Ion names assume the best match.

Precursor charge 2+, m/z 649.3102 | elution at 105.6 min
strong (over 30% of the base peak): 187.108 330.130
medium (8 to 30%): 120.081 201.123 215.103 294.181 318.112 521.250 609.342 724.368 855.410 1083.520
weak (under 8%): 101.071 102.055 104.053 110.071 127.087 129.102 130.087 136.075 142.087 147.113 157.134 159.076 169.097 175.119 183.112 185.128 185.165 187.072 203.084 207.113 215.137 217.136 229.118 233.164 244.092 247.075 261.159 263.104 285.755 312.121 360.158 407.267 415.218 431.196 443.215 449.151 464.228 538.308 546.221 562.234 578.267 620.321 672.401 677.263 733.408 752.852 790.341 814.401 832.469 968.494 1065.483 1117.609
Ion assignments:
y(1) +K	147.11
y(2) +F	294.18
y(3) +L	407.27
y(4) +M	538.31
y(5) +A	609.34
y(6) +D	724.37
y(7) +M	855.41
y(8) +L	968.49
y(9) +D	1083.52
b(2) +DV	215.10
b(3) +D	330.13
b(4) +L	443.22
y(1)-H2O	129.10
y(1)-NH3	130.09
b(3)-H2O	312.12
a(2)	187.11
a(4)	415.22
int. DA-CO	159.08
int. DA	187.07
int. DL-CO	201.12
int. AM	203.08
int. DL	229.12
int. LF-CO	233.16
int. MD	247.08
int. LF	261.16
int. MDA	318.11
int. DLM	360.16
int. LMDA	431.20
int. MDAM	449.15
M immonium	104.05
F immonium	120.08
Peptide: DVDLMDAMLFK (99%)
Modified residues: none | Error: -2.7 ppm | Intensity explained: 77% | Bond coverage: 9 of 10 | Order not shown by the fragments: D1-V2

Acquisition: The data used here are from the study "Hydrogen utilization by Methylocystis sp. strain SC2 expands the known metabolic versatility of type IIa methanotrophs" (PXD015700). Origin (species): Methylocystis hydrogenophila. Cell pellets lysed by sonication in 2% sodium deoxycholate with TCEP at 95 °C, alkylated with iodoacetamide, digested with LysC and trypsin, SDC removed with TFA, C18 desalted; label-free LC-MS/MS on Q Exactive. Recorded for this sample: strain: SC2; material: cells. The digesting enzyme was trypsin. Analysis was carried out on Q Exactive.